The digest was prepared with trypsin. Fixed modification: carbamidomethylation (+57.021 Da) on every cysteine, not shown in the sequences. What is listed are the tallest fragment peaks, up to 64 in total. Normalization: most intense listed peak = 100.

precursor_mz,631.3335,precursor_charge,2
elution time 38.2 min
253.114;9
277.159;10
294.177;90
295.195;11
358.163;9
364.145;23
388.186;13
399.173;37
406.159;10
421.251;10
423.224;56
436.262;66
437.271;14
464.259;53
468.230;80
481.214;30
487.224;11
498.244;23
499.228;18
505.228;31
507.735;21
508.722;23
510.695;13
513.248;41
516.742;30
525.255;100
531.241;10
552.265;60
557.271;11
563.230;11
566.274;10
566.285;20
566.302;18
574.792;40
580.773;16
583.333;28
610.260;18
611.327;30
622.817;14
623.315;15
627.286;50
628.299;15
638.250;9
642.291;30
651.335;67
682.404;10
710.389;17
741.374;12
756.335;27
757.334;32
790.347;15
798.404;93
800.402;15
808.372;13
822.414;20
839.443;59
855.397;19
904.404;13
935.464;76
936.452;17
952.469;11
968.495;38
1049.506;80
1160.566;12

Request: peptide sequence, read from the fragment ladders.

For precursor m/z 631.3335 and charge 2+: neutral mass 1260.652 Da.

y ions, from the C-terminus, starting at water plus a proton (19.018):
y2 294.177: +275.159 = maybe F + K; order not shown
y3 423.224: +129.047 = E
y4 552.265: +129.041 = E
y5 651.335: +99.070 = V
y6 798.404: +147.069 = F
y7 935.464: +137.060 = H
y8 1049.506: +114.042 = N
Gap from the last y ion to MH+: 212.15 = maybe L/I + V; order not shown

b-ion ladder, read starting at the N-terminus, from a single proton (1.007):
b(n) 464.259: +463.252 = a gap that this step does not resolve
b(n) 611.327: +147.068 = F
b(n) 710.389: +99.062 = V
b(n) 839.443: +129.054 = E
b(n) 968.495: +129.052 = E
Interval from the last b ion to the full peptide (MH+ less H2O): 275.15 = maybe F + K; order not shown

Sequence with mass gaps: <212.15>NHFVEE<275.159>.

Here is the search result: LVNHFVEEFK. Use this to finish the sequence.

Gap 212.15 -> LV (212.152)
Gap 275.159 -> FK (275.163)
Total: 1260.650 Da calculated, 1260.652 Da from the precursor.

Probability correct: 0.99
Peaks accounted for:
ion	m/z
y8++	525.255
y6	798.404
y2	294.177
y8	1049.506
y7++	468.230
y7	935.464
y5	651.335
y4	552.265
b7	839.443
y3	423.224
b4	464.259
internal-HFVE	513.248
y9++	574.792
b8	968.495
internal-FVEE	505.228
b5	611.327
y8-NH3++	516.742
a5	583.333
internal-VNHF	498.244
b7-NH3	822.414
b6	710.389
precursor-NH3++ isotope	623.315
precursor-NH3++	622.817
y9-NH3++	566.274
y2-NH3	277.159
a6	682.404
internal-EEF	406.159
internal-VEE	358.163